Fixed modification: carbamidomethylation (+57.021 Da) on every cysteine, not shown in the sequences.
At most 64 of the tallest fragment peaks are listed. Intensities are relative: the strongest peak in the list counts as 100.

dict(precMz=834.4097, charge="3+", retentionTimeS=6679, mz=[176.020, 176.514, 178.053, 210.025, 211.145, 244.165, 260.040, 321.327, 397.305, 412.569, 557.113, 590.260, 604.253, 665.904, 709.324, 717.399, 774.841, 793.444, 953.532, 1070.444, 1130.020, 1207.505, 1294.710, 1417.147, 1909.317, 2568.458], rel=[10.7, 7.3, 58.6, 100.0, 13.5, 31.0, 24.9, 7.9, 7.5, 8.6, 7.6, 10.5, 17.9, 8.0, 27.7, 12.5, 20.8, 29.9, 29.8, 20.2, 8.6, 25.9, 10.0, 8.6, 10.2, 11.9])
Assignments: y(2) 244.17, y(9) 953.53, y(12) 1294.71, b(8) 1070.44, b(9) 1207.51, b(9)(2+) 604.25, b(11)(2+) 709.32, b(12)(2+) 774.84
Best candidate: DMHREWSQHPLMPVLGDVEPK
Reliability: 0.90
Modifications: none
Formula: C110H169N31O32S2
Mass error: +3.3 ppm
Intensity explained: 35%
Cleavages seen: 5 of 20
Stretches of unproven order: D1-Q8, P10-L11, P13-E19, P20-K21

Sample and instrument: The study's record names Leishmania tarentolae and Trypanosoma cruzi cruzi. The digesting enzyme was trypsin. The spectra were recorded on Q Exactive.